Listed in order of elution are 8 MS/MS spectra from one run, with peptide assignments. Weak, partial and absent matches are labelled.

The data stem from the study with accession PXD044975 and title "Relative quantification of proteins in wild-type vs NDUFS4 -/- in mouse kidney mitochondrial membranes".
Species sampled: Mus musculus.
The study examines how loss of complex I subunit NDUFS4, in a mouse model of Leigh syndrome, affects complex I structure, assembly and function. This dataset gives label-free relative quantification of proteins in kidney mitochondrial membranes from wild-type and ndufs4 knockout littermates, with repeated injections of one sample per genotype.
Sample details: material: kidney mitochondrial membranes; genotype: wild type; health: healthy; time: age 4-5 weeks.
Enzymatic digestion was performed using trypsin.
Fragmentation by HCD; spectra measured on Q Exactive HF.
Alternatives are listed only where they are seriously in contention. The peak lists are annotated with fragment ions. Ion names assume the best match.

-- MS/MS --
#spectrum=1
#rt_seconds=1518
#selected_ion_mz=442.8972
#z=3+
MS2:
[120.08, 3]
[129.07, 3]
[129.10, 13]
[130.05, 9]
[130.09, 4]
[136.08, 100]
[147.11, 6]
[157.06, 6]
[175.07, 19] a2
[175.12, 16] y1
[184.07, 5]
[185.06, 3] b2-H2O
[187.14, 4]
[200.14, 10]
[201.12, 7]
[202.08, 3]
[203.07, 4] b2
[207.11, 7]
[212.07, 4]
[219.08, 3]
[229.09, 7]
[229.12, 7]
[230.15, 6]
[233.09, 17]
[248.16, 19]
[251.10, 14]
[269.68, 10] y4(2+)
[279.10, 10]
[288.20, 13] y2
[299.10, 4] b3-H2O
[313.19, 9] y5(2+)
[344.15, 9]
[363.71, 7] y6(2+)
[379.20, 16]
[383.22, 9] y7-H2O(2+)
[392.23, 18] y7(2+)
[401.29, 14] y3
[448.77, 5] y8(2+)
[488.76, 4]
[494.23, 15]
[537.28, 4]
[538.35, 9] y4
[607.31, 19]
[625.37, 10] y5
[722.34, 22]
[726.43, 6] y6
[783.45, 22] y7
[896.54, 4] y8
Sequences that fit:
- DSNNLGTSHLLR [0.99]
Theoretical neutral mass: 1325.6688 Da
From protein: Cytochrome b-c1 complex subunit 2, mitochondrial (Uqcrc2, Q9DB77)
Neutral mass: 1325.670 Da
Order not shown by the fragments: D1-S2

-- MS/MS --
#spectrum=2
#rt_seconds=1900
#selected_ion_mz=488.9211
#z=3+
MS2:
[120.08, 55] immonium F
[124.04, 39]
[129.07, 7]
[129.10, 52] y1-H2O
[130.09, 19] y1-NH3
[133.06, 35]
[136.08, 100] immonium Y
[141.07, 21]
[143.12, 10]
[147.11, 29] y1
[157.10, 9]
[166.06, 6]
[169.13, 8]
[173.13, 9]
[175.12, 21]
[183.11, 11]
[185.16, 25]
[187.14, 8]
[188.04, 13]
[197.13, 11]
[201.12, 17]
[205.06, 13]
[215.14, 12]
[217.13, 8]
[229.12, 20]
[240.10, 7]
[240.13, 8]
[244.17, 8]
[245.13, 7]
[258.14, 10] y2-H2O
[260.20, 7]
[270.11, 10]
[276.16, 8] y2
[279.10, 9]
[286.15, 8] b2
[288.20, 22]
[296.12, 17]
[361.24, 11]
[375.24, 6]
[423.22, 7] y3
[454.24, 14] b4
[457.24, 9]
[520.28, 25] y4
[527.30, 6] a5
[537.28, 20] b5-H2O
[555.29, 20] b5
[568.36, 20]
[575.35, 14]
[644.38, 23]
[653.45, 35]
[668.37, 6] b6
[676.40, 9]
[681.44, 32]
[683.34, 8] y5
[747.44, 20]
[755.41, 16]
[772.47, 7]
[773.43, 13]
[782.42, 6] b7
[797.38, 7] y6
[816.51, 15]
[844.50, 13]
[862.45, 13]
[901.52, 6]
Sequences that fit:
- REPATINYPFEK [0.99]
Theoretical neutral mass: 1463.7409 Da
From protein: NADH dehydrogenase [ubiquinone] iron-sulfur protein 8, mitochondrial (Ndufs8, Q8K3J1)
Neutral mass: 1463.741 Da
Order not shown by the fragments: R1-E2, P3-A4

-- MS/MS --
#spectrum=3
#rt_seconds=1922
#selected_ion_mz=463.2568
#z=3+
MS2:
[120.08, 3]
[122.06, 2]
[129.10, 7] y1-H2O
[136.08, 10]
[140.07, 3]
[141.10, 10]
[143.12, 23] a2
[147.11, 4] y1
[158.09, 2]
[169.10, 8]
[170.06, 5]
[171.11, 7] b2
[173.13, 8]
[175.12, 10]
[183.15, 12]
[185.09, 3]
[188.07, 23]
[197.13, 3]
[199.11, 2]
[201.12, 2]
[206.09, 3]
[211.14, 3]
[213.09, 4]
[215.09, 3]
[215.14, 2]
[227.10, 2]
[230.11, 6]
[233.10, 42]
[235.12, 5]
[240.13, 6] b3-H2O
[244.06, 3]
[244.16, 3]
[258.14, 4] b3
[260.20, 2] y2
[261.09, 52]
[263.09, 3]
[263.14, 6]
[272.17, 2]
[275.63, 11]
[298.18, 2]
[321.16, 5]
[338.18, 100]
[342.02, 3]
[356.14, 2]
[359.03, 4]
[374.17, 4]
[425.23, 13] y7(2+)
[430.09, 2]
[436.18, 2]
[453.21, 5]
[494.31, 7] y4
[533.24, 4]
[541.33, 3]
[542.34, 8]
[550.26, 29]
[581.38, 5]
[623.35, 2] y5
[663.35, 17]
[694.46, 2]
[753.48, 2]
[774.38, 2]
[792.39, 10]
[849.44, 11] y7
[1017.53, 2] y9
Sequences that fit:
- AVSIPAPEEPHLK [0.90]
Theoretical neutral mass: 1386.7507 Da
From protein: Amino acid transporter heavy chain SLC3A1 (Slc3a1, Q91WV7)
Neutral mass: 1386.749 Da
Order not shown by the fragments: A1-V2, P5-A6, P7-E8, P10-H11

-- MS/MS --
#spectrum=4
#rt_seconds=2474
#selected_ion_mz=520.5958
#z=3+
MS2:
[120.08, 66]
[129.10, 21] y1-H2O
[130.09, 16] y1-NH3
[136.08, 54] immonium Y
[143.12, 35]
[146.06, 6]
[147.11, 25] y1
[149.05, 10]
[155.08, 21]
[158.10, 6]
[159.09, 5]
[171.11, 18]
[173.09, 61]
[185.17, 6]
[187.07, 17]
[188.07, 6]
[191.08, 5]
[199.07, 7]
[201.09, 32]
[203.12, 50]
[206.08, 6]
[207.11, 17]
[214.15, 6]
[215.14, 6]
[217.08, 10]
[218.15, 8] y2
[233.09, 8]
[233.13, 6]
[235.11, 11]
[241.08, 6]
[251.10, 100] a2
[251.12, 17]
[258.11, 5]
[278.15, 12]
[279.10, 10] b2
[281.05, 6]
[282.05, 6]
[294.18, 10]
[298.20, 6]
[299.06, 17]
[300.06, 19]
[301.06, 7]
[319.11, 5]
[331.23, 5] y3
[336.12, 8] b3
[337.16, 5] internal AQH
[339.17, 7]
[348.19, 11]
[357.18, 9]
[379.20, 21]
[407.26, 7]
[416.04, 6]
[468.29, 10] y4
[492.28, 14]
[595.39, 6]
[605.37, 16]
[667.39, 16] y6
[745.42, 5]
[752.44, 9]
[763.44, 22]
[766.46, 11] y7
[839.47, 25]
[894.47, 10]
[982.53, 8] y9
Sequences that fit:
- DYGLESEVAQHLAK [0.98]
Theoretical neutral mass: 1558.7627 Da
From protein: Glycerol-3-phosphate dehydrogenase, mitochondrial (Gpd2, Q64521)
Neutral mass: 1558.766 Da
Order not shown by the fragments: D1-Y2, L4-E5, S6-E7, A9-Q10

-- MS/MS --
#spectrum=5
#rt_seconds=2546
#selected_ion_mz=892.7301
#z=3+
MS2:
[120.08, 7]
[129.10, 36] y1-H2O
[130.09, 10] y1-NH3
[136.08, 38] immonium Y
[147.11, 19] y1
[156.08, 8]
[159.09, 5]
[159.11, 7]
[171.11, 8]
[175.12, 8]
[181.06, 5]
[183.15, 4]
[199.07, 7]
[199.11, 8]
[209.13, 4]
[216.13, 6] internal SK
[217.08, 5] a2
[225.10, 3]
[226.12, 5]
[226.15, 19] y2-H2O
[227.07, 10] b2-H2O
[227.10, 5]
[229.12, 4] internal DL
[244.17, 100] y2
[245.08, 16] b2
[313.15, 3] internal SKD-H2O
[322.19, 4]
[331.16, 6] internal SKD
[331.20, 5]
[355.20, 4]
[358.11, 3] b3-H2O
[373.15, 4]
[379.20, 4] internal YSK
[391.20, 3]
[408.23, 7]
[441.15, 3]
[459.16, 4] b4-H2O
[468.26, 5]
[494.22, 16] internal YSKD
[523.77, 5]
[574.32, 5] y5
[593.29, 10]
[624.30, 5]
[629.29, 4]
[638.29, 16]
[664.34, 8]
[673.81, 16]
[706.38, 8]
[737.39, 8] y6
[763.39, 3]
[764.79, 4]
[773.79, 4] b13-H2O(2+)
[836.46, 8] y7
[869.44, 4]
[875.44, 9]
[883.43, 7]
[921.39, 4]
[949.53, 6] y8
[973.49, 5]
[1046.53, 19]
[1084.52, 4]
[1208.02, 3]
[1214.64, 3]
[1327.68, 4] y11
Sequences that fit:
- EDMTDDLDHYNNTYLVYSKDPK [0.90]
Theoretical neutral mass: 2675.1697 Da
From protein: Glycine N-acyltransferase-like protein Keg1 (Keg1, Q9DCY0)
Neutral mass: 2675.168 Da
Order not shown by the fragments: E1-D2, M3-N11, N12-Y14, S18-D20

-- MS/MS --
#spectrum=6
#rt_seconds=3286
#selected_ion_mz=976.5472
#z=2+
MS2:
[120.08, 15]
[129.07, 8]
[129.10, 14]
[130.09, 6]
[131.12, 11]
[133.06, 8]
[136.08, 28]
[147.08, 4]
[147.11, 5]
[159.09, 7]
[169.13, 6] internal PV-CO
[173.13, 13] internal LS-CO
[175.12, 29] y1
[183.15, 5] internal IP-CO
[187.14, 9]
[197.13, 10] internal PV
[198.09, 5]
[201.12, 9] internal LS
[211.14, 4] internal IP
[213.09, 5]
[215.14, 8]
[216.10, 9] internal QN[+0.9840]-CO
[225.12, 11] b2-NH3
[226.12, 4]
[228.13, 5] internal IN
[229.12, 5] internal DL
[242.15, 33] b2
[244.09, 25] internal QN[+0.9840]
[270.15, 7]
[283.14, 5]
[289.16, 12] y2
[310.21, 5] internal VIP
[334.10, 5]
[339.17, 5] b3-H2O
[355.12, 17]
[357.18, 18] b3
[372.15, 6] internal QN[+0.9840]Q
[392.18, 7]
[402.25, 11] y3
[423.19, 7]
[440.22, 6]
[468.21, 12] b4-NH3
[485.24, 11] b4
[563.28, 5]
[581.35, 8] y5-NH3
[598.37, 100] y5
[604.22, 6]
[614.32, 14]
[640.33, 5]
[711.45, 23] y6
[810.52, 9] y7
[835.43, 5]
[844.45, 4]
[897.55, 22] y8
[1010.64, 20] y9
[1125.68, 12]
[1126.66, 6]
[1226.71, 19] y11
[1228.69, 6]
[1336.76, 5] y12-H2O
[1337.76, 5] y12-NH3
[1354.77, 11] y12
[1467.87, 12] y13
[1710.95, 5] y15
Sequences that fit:
- LQN[+0.9840]QLQTDLSVIPVINR [0.98]
Theoretical neutral mass: 1951.0738 Da
From protein: Aminopeptidase N (Anpep, P97449)
Neutral mass: 1951.080 Da
Order not shown by the fragments: L1-Q2, T7-D8, P13-V14

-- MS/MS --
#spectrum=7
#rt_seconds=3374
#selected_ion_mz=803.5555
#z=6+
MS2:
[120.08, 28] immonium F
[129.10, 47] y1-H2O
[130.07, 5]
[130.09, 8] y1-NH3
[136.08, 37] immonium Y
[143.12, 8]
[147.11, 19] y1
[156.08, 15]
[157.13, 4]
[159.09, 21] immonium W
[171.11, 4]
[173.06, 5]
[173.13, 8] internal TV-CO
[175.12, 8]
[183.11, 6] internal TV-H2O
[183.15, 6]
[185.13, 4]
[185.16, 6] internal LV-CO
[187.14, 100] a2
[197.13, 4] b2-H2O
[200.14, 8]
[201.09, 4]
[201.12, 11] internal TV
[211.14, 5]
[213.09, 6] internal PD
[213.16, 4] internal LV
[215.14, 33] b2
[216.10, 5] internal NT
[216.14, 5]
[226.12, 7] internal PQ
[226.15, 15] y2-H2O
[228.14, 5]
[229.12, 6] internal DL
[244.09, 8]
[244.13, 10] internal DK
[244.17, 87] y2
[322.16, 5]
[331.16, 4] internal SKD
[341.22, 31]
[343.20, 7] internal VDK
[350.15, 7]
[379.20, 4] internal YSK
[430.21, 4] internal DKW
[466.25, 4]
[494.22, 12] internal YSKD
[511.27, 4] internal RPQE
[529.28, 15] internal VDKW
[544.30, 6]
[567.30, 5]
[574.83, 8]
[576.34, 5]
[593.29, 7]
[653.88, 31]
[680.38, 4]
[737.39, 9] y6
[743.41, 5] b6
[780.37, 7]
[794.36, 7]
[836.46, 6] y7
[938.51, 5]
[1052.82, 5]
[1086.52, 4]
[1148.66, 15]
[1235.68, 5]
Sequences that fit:
- TLVDKWPDFNTVVIRPQEEDMTDDLDHYNNTYLVYSKDPK picked at isotope +2 [0.45]
Neutral mass: 4815.289 Da (M+2 peak)

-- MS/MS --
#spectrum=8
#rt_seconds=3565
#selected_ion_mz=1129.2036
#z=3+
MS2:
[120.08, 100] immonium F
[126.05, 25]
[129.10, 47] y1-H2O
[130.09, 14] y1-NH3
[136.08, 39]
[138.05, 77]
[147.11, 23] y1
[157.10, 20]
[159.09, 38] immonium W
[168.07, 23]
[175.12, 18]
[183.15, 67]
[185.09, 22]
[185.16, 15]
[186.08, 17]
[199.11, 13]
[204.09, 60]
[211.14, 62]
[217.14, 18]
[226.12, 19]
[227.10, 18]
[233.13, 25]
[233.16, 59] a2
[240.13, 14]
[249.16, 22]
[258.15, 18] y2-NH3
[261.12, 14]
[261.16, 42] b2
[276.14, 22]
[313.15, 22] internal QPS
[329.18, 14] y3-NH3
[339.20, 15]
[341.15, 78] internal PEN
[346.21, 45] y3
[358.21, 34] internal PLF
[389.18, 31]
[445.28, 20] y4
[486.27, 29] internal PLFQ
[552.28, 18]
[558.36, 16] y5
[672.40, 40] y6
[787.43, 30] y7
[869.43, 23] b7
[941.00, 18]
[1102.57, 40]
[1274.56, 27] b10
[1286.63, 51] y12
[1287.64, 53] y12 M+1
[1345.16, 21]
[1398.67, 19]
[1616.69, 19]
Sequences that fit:
- FILDGWHEM[+15.9949]EPENPLFQPSPSMN[+0.9840]NLVAQK [0.85]
- FILDGWHEM[+15.9949]EPENPLFQPSPSMNN[+0.9840]LVAQK [0.05]
Theoretical neutral mass: 3384.5795 Da
From protein: Hydroxyacyl-coenzyme A dehydrogenase, mitochondrial (Hadh, Q61425)
Neutral mass: 3384.589 Da
Order not shown by the fragments: F1-I2, L3-H7, E8-E10, P11-Q17, P18-M22, A27-Q28